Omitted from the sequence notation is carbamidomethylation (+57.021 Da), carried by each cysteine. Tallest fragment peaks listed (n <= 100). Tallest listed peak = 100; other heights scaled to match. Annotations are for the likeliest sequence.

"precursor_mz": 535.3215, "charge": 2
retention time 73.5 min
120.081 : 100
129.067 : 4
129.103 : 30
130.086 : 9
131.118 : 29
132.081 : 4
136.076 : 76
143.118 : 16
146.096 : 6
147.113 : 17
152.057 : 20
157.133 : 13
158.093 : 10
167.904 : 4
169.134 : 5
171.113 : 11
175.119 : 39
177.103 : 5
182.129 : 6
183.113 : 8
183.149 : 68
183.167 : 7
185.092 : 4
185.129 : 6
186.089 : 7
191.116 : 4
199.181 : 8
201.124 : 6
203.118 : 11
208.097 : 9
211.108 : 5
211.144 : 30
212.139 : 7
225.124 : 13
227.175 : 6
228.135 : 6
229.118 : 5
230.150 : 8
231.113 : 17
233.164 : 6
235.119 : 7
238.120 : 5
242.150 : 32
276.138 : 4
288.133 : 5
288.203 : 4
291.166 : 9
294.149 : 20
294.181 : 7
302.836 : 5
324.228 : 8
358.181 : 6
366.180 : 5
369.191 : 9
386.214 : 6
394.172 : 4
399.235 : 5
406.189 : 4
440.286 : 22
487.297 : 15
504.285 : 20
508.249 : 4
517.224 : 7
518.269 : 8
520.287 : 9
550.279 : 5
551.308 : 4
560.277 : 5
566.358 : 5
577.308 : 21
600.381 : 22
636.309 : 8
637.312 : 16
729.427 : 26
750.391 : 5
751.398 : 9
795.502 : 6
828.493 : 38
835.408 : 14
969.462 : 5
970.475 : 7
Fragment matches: y1 +R = 175.12 | y2 +L = 288.20 | y4 +AQ = 487.30 | y5 +L = 600.38 | y6 +E = 729.43 | y7 +V = 828.49 | b2 +LQ = 242.15 | y1-17 = 158.09 | y3-17 = 399.24 | b2-17 = 225.12
Leading candidate: LQVELAQLR 99%
Modified residues: none
Chemical formula: C47H84N14O14
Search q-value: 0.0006

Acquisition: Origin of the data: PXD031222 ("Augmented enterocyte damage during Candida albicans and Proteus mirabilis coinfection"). Species listed for the study: Candida albicans and Proteus mirabilis HI4320. Conditions of this sample: strain: HI4320; medium: KBM cell culture medium; treatment: none (unconditioned medium); time: 5 h. Cleavage enzyme: trypsin. MS instrument: Q Exactive HF.